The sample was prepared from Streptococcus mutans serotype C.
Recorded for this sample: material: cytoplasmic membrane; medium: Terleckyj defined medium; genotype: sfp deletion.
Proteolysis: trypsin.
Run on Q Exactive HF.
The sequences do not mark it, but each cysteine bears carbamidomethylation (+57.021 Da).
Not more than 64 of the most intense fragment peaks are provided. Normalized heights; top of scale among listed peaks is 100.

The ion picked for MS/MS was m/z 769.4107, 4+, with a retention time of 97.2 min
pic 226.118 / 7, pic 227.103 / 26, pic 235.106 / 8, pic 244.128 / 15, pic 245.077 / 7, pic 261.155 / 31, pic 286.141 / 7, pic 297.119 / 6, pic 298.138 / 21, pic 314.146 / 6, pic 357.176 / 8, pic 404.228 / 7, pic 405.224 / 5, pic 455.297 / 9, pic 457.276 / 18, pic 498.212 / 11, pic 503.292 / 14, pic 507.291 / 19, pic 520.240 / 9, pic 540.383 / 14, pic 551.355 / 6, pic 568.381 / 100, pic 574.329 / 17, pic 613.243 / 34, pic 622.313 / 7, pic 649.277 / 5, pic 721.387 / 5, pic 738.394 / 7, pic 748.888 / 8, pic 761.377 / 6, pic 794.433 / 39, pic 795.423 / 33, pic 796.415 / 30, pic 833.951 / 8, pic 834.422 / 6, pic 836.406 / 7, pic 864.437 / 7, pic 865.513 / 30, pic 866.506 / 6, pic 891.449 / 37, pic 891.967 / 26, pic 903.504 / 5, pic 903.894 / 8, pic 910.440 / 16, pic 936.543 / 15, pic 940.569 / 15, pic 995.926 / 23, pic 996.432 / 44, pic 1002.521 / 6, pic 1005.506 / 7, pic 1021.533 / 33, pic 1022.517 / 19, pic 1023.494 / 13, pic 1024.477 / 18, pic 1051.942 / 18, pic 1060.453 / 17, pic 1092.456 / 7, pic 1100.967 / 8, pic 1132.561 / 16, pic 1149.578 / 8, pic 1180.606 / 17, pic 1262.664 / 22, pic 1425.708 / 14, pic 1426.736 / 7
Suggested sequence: KNILVPEAAEDLDGLAYLQGKDVDFVNK
P(correct): 0.90
Alternative assignments: -
Elemental formula: C138H220N34O45
Precursor error: +5.4 ppm
Matched intensity: 55%
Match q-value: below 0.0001
Protein match: Glucose-6-phosphate isomerase (pgi, Q9X670)
Organism: Streptococcus mutans
Precursor neutral mass: 3073.614 Da
Order not shown by the fragments: K1-V5, P6-A8, G14-L15, G20-K21, F25-V26, N27-K28
Peaks accounted for: y(2) (261.155), y(4) (507.291), y(5) (622.313), y(6) (721.387), y(7) (836.406), y(9) (1021.533), y(10) (1149.578), y(11) (1262.664), y(12) (1425.708), y(13) 2+ (748.888), y(15) 2+ (833.951), y(16) 2+ (891.449), y(18) 2+ (1005.506), b(5) (568.381), b(8) (865.513), b(9) (936.543), b(11) (1180.606), y(2)-NH3 (244.128), y(10)-NH3 (1132.561), y(14)-H2O 2+ (796.415), b(2)-NH3 (226.118), b(5)-NH3 (551.355), a(5) (540.383), int PE (227.103), int AY (235.106), int ED (245.077), int LDG (286.141), int PEA (298.138), int DGLA (357.176), int PEAAED (613.243)